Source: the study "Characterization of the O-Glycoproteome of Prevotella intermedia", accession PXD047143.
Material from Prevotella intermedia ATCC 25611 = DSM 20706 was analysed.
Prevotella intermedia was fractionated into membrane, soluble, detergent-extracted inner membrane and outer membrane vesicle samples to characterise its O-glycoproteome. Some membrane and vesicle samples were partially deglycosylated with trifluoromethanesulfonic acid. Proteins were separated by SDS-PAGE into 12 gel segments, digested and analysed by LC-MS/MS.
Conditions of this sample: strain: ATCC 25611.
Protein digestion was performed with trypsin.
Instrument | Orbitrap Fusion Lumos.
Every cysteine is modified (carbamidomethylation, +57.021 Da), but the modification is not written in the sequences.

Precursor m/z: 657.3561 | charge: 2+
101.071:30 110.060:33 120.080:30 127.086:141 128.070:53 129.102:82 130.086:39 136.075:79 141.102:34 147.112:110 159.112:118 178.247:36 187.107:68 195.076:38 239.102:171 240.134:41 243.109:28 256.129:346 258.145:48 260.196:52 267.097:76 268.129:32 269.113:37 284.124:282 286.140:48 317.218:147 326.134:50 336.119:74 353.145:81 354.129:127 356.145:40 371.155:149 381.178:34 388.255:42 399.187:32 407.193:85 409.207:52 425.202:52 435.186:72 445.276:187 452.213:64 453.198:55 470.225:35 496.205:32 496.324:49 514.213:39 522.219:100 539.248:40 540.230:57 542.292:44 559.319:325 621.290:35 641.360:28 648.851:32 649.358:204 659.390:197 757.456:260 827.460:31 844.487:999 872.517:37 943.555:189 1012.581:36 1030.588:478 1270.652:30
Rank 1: [Delta:H(2)C(2)]-QESVSVVNGAGLK 0.85; or other 0.15
Modified residues: an acetaldehyde adduct on the N-terminus
Share of listed intensity explained: 71%
Peak identities:
147.112 → y1
260.196 → y2
317.218 → y3
388.255 → y4
445.276 → y5
559.319 → y6
757.456 → y8
844.487 → y9
943.555 → y10
1030.588 → y11
284.124 → b2
371.155 → b3
470.225 → b4
129.102 → y1-18
130.086 → y1-17
542.292 → y6-17
641.360 → y7-17
827.460 → y9-17
1012.581 → y11-18
267.097 → b2-17
353.145 → b3-18
354.129 → b3-17
452.213 → b4-18
453.198 → b4-17
539.248 → b5-18
540.230 → b5-17
127.086 → a1
256.129 → a2
159.112 → internal SV-28
187.107 → internal SV
243.109 → internal NGA
101.071 → imm. Q